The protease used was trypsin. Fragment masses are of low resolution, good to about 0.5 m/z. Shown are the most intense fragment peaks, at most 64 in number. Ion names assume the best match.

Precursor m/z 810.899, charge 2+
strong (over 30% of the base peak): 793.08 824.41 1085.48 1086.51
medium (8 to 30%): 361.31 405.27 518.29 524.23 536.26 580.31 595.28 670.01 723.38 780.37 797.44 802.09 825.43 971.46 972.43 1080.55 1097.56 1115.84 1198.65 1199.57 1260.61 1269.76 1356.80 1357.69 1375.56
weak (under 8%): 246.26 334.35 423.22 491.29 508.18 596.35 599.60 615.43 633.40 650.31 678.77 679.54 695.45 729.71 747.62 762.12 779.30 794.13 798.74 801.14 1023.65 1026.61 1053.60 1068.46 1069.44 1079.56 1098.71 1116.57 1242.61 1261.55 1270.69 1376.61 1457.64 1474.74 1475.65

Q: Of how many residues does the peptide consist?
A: Its length is 14 residues.

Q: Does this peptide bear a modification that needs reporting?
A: No, there is none to report.

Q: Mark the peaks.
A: y2 = 246.26; y3 = 361.31; b4-18 = 405.27; b4 = 423.22; a5 = 508.18; b5-18 = 518.29; y4 = 524.23; b5 = 536.26; y5 = 595.28; y5 M+1 = 596.35; b6-17 = 633.40; b6 = 650.31; y12-18^2+ = 670.01; y12^2+ = 678.77; y6 = 723.38; b7-18 = 779.30; b7-17 = 780.37; b7 = 797.44; prec-18^2+ = 802.09; y7 = 824.41; y7 M+1 = 825.43; y8 = 971.46; y8 M+1 = 972.43; b9 = 1026.61; y9-17 = 1068.46; y9-17 M+1 = 1069.44; b10-18 = 1079.56; b10-17 = 1080.55; y9 = 1085.48; y9 M+1 = 1086.51; b10 = 1097.56; b10 M+1 = 1098.71; y10 = 1198.65; y10 M+1 = 1199.57; b11-18 = 1242.61; b11 = 1260.61; b11 M+1 = 1261.55; y11 = 1269.76; y11 M+1 = 1270.69; y12 = 1356.80; y12 M+1 = 1357.69; b12 = 1375.56; b12 M+1 = 1376.61; b13 = 1474.74; b13 M+1 = 1475.65

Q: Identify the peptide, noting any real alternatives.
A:
- YTSAINFTQAYDVK - confident

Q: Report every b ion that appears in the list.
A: b4, b5, b6, b7, b9, b10, b11, b12 and b13.

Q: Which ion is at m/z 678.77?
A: The ion at m/z 678.77 is y12^2+, corresponding to the last 12 residues (SAINFTQAYDVK), charge 2+.

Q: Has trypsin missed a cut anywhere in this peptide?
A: No site was missed.

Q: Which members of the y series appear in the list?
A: y2, y3, y4, y5, y6, y7, y8, y9, y10, y11 and y12.